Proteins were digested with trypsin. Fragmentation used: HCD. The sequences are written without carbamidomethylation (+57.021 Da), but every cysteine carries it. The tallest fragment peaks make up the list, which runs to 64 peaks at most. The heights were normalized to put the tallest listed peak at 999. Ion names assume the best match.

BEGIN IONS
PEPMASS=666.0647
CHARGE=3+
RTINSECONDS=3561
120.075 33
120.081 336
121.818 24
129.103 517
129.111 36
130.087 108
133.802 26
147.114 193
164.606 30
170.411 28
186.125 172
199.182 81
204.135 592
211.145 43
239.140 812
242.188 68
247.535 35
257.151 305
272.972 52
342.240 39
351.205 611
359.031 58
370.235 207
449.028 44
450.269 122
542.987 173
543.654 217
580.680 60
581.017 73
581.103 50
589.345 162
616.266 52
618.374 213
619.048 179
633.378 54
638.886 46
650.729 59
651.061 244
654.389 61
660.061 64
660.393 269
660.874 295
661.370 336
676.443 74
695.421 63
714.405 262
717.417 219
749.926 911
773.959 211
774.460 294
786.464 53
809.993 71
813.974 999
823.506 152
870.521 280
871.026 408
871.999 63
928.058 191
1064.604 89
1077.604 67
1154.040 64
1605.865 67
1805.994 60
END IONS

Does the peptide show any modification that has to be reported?
Yes. To be listed: acetylation on the N-terminus.

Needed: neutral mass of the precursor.
Computed: 1995.172 Da. Method: (m/z − 1.00728) × 3.

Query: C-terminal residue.
It is lysine (K).

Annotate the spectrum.
immonium F: 120.081
y1-H2O: 129.103
y1-NH3: 130.087
y1: 147.114
y2-H2O: 186.125
y2: 204.135
b2-H2O: 239.140
internal-IK: 242.188
b2: 257.151
a3: 342.240
y3: 351.205
b3: 370.235
y4: 450.269
y14^3+: 542.987
y15^3+: 580.680
y15^3+ isotope: 581.017
y16^3+: 618.374
precursor-H2O^3+: 660.061
precursor-NH3^3+: 660.393
b11^2+: 660.874
b11^2+ isotope: 661.370
y6: 676.443
y12^2+: 714.405
b12^2+: 717.417
y13^2+: 749.926
b13^2+: 773.959
b13^2+ isotope: 774.460
y14^2+: 813.974
y15^2+: 870.521
y15^2+ isotope: 871.026
y9-NH3: 1077.604

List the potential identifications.
(ac)-TLIKAYGIRFDIIVFGK
Conf.: 99%